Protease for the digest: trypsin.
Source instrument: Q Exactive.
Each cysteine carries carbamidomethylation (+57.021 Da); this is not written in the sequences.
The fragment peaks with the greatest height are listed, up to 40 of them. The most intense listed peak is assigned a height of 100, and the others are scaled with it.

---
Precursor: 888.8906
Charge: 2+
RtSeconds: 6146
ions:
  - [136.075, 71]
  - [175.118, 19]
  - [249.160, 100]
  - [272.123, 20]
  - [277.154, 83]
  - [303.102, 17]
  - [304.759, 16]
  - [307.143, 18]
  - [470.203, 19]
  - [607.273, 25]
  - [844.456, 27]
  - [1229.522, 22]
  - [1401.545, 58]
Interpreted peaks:
m/z 249.160: a2
m/z 277.154: b2
m/z 136.075: immonium Y
m/z 1401.545: y11
m/z 607.273: y4
m/z 1229.522: y9
m/z 272.123: internal-VGD
m/z 470.203: y3
m/z 307.143: y2
Peptide candidates: {"IYVGDMQESFHYCK": "90%"}
Modifications: only the fixed ones
Precursor error: +1.1 ppm
Intensity explained: 84%
Bond coverage: 6 of 13
Neutral mass: 1775.767 Da
Residues whose order the peaks leave open: I1-Y2, G4-D5, M6-F10, C13-K14